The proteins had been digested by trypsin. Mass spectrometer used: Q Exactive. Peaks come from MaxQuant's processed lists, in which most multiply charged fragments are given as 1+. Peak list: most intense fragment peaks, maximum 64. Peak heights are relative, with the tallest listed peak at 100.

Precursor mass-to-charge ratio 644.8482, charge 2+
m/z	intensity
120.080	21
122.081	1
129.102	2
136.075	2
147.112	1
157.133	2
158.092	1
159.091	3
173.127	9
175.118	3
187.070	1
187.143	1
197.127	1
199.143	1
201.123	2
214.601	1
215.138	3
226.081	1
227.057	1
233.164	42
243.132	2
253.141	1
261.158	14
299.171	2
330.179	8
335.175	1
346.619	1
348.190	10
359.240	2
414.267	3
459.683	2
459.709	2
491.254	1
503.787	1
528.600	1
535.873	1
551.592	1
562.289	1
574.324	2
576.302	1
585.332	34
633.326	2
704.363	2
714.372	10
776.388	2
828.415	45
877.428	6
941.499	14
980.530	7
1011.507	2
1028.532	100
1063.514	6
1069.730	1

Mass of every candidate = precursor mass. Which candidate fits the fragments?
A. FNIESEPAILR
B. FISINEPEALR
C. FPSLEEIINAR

B = FISINEPEALR.

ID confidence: near certain
Annotation: y1 (175.118); y3 (359.240); y5 (585.332); y6 (714.372); y7 (828.415); y8 (941.499); y9 (1028.532); b2 (261.158); b3 (348.190); b6 (704.363); y1-NH3 (158.092); y9-NH3 (1011.507); b3-H2O (330.179); a2 (233.164); int(IS-CO) (173.127); int(IS) (201.123); imm(F) (120.080)